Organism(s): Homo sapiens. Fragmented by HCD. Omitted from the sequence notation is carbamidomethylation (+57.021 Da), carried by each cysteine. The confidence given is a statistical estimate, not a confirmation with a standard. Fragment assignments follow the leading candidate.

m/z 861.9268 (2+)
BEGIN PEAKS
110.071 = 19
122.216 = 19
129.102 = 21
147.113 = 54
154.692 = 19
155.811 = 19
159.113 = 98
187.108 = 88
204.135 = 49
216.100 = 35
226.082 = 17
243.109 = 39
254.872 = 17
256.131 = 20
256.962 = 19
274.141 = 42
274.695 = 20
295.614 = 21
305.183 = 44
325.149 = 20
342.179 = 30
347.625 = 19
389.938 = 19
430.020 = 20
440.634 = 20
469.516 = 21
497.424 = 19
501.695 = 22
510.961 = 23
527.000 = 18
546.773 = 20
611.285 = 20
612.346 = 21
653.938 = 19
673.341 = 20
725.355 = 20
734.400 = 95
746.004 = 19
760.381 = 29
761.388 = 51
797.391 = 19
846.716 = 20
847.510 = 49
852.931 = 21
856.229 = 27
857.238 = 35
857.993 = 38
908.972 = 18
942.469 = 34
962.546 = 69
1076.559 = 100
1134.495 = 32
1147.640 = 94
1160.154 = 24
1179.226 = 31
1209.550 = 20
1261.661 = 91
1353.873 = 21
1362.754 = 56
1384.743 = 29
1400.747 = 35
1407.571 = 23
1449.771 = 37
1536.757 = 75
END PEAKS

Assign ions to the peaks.
y1-H2O at 129.102 | y1 at 147.113 | a2 at 159.113 | b2 at 187.108 | y2 at 204.135 | b3-H2O at 256.131 | b3 at 274.141 | y3 at 305.183 | y13-NH3++ at 673.341 | y14++ at 725.355 | y7 at 734.400 | prec-H2O++ at 852.931 | y10 at 1076.559 | y15 at 1536.757

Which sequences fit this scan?
SVSSTNANDITQSLTGK [0.99]

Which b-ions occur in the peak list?
b2 and b3.

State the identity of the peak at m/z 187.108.
m/z 187.108, ion b2, the first 2 residues (SV), charge 1+.